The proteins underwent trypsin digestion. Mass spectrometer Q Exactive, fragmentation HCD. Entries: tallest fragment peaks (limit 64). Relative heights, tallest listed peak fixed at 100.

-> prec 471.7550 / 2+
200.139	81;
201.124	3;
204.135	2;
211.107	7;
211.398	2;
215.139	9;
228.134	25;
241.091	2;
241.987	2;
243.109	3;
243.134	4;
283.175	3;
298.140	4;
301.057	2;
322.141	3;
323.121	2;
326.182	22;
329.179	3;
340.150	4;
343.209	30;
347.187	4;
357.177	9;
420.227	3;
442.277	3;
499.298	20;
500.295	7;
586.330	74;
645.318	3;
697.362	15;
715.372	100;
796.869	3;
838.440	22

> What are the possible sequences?
NLESGVPAR
Chance of being right: 0.99

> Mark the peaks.
343.209 (y3), 442.277 (y4), 499.298 (y5), 586.330 (y6), 715.372 (y7), 228.134 (b2), 357.177 (b3), 326.182 (y3-NH3), 211.107 (b2-NH3), 340.150 (b3-NH3), 200.139 (a2), 329.179 (a3), 215.139 (internal LE-CO), 243.134 (internal LE)

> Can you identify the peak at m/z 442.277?
Assignment for m/z 442.277: y4, i.e. the last 4 residues (VPAR), charge 1+.

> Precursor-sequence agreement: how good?
+2.5 ppm, based on a calculated m/z of 471.7538.